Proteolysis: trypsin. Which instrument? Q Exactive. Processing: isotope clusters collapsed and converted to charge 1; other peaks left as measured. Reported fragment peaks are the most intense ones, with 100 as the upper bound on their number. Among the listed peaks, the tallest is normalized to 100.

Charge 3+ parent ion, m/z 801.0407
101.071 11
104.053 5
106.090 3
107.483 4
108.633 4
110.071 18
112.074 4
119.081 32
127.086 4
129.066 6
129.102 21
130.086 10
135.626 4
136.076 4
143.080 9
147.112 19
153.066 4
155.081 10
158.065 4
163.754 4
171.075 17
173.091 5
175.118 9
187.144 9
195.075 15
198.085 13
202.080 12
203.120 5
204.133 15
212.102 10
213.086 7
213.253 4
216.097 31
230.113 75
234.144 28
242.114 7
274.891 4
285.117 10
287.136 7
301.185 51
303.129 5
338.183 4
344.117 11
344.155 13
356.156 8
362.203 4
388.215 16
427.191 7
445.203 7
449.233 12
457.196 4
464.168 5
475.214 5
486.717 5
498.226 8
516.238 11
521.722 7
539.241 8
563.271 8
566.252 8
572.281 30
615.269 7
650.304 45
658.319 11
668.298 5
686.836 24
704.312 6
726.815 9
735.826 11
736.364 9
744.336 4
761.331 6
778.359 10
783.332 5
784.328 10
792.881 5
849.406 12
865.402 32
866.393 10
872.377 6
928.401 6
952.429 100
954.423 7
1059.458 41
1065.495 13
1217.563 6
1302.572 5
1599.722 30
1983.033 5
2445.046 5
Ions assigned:
  147.112 y1
  234.144 y2
  362.203 y3
  449.233 y4
  563.271 y5
  650.304 y6
  778.359 y7
  865.402 y8
  952.429 y9
  849.406 y17^2
  230.113 b2
  344.155 b3
  445.203 b4
  516.238 b5
  704.312 b7
  129.102 y1-H2O
  130.086 y1-NH3
  173.091 y3-NH3^2
  761.331 y7-NH3
  212.102 b2-H2O
  213.086 b2-NH3
  427.191 b4-H2O
  498.226 b5-H2O
  1059.458 b11-H2O
  198.085 int(NT-H2O)
  202.080 int(NS)
  216.097 int(NT)
  285.117 int(TNS-H2O)
  287.136 int(NTA)
  303.129 int(TNS)
  101.071 Q immonium
Possible peptides:
* TQNTASTATNSASTLSSQSNSQSK (prob. 99%)
Formula: C92H157N31O44
Mass error: +0.1 ppm
Matched intensity: 51%
Precursor neutral mass: 2400.100 Da